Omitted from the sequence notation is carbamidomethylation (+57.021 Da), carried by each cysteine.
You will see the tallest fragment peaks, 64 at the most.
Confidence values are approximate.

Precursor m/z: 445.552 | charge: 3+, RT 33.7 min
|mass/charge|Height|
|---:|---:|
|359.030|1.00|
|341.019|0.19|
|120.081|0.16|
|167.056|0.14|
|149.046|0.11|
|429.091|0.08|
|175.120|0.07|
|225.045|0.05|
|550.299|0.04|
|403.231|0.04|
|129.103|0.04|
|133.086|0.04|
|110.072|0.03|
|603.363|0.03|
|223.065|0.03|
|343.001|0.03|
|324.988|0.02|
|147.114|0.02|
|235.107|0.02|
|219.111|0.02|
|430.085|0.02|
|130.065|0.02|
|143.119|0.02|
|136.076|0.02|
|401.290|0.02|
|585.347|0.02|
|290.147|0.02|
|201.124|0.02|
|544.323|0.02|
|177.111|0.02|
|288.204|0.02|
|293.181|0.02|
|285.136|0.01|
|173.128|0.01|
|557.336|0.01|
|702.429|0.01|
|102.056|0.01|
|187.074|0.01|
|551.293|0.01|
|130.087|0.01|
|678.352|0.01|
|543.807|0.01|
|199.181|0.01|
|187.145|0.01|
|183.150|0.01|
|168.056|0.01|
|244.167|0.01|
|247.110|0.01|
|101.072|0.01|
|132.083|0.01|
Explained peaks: 102.06 is imm(E) | 110.07 is imm(H) | 120.08 is imm(F) | 175.12 is y1 | 285.14 is b2 | 290.15 is y2 | 403.23 is y3 | 550.30 is y4
Candidate: FHGWEGAFLDR
Conf.: firm, 99%
Lower-ranked matches: none
Mods: none; Chemical formula: C63H83N17O16; Monoisotopic mass: 1333.6204 Da; Cleavages seen: 5 of 10; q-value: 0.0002; Source protein: ATP-binding cassette sub-family C member 6 (ABCC6, O95255); Precursor neutral mass: 1333.634 Da; Stretches of unproven order: F1-H2, G3-A7

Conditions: The sample was sourced from Homo sapiens. Sample details: material: kidney biopsy, formalin-fixed paraffin-embedded; clinical group: focal segmental glomerulosclerosis (children). Protein digestion was performed with trypsin. Fragmentation: HCD; instrument: Q Exactive HF.